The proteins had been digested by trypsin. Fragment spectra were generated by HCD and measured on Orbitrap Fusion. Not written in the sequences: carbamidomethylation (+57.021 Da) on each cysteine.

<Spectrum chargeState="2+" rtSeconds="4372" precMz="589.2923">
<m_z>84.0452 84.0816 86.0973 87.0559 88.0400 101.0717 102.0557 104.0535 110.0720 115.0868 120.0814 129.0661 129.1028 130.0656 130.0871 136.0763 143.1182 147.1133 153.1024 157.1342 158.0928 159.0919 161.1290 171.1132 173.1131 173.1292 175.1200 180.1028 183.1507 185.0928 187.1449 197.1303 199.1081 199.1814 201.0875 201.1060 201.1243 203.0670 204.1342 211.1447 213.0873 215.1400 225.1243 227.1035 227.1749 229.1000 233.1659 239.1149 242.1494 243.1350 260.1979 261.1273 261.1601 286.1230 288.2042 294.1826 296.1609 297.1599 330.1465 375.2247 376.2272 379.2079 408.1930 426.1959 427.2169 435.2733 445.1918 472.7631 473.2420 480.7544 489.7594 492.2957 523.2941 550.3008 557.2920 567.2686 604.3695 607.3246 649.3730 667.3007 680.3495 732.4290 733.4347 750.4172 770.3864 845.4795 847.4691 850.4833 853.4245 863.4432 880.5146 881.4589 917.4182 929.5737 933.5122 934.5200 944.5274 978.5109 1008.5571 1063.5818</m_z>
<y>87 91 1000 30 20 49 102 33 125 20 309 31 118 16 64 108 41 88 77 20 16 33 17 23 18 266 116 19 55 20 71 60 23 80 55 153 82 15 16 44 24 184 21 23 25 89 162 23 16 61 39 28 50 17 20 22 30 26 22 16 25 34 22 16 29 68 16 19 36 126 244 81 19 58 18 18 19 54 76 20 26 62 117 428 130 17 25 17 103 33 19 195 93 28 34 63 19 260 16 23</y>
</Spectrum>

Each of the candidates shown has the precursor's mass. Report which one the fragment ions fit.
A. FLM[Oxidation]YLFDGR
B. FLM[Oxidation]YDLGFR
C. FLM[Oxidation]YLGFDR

Candidate B. b and y ions that find a matching peak: 6 for A, 8 for B and 6 for C.

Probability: 0.99
Fragment ions: 86.0973 L/I immonium | 120.0814 F immonium | 233.1659 a2 | 770.3864 y6 | 175.1200 y1 | 136.0763 Y immonium | 853.4245 y7-CH4SO | 917.4182 y7 | 492.2957 y4 | 607.3246 y5 | 261.1601 b2 | 379.2079 y3 | 104.0535 M immonium | 408.1930 b3 | 88.0400 D immonium | 557.2920 precursor-CH4SO^2+ | 158.0928 y1-NH3
Further peaks fit a co-eluting peptide: SIPMTVDFIR (2+, m/z 589.82): 201.1243 b2 | 288.2042 y2 | 435.2733 y3 | 550.3008 y4 | 649.3730 y5 | 750.4172 y6 | 881.4589 y7 | 978.5109 y8